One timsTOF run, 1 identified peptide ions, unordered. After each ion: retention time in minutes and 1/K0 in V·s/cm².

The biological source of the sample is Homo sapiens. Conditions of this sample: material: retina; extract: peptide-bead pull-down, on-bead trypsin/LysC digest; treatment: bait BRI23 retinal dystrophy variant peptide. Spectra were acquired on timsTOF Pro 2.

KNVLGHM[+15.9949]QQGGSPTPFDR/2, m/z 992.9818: 13.2 min, 1/K0 1.162